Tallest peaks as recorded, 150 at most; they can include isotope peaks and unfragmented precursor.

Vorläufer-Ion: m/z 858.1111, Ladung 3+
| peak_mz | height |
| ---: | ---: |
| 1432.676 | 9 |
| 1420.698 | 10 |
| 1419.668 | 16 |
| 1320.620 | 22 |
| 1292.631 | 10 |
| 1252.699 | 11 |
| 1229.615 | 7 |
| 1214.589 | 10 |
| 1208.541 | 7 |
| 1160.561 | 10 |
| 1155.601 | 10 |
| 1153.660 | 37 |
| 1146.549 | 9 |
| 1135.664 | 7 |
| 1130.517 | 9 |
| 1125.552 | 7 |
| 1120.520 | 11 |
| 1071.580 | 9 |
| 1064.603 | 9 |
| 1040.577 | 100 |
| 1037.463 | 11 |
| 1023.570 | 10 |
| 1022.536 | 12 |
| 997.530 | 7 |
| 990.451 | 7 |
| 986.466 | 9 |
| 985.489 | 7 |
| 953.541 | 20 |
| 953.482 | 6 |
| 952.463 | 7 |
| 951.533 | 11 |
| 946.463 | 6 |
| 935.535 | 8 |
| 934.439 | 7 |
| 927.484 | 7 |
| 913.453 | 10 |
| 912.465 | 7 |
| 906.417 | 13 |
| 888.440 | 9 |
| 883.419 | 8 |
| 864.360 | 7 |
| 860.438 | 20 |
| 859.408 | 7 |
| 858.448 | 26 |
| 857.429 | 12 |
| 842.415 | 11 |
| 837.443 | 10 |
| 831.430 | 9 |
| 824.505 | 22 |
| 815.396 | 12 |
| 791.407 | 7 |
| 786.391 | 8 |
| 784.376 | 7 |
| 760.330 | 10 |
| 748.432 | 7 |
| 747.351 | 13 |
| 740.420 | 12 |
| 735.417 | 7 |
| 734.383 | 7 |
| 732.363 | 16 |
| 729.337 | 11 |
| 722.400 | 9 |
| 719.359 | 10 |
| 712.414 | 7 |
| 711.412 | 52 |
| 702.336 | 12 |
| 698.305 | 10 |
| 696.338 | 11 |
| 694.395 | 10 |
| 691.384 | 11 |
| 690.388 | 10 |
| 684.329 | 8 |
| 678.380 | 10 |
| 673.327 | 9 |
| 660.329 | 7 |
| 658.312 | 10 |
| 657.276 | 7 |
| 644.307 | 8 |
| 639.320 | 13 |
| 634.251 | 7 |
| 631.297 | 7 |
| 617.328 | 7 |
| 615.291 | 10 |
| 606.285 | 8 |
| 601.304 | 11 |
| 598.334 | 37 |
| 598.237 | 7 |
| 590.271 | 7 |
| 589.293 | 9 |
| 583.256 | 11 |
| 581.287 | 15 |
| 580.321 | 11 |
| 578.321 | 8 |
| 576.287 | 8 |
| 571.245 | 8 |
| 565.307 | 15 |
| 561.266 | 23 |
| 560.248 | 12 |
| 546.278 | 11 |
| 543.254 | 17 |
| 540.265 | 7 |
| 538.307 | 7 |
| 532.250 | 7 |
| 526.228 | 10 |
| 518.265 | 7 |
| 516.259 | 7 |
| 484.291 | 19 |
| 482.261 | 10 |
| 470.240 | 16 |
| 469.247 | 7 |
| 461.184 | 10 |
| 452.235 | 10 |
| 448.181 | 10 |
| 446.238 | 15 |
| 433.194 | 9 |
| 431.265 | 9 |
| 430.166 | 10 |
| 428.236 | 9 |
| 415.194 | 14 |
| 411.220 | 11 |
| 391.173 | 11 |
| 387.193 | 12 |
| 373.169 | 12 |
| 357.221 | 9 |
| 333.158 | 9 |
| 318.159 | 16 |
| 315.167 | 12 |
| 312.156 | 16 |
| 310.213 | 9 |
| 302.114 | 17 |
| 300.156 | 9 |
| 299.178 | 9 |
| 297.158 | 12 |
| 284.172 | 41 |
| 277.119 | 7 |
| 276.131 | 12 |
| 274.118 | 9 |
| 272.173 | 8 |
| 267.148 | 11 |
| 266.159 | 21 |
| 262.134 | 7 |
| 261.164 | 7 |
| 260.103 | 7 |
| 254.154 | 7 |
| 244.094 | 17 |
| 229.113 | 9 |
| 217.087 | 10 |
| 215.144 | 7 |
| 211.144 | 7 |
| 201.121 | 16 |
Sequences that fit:
1. LGFQDWLKDGC(+57.02)VLSELINSLHK (confident, 99%)
Calculated monoisotopic mass: 2571.3155 Da
Intensity explained: 35%
Backbone bonds with an ion: 14 of 21
Observed mass: 2571.311 Da
Residues the ladder does not order: L1-Q4, K8-G10, S19-L20, H21-K22
Peak assignments: 284.172 y2; 484.291 y4; 598.334 y5; 711.412 y6; 824.505 y7; 953.541 y8; 1040.577 y9; 1153.660 y10; 446.238 b4; 561.266 b5; 747.351 b6; 860.438 b7; 1160.561 b10; 1320.620 b11; 1419.668 b12; 267.148 y2-NH3; 580.321 y5-H2O; 694.395 y6-NH3; 935.535 y8-H2O; 1023.570 y9-NH3; 1135.664 y10-H2O; 997.530 y17-H2O^2+; 428.236 b4-H2O; 543.254 b5-H2O; 729.337 b6-H2O; 842.415 b7-H2O; 297.158 internal INS-H2O; 315.167 internal INS; 333.158 internal GFQ; 448.181 internal GFQD; 461.184 internal KDGC(+57.02); 712.414 y6 iso1

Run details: Organism(s): Oncorhynchus mykiss. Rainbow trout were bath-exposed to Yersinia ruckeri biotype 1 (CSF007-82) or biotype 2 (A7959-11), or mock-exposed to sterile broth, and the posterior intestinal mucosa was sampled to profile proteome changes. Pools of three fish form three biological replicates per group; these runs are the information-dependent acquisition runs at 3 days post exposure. The enzyme used for digestion was trypsin. Tandem mass spectra were obtained on TripleTOF 5600.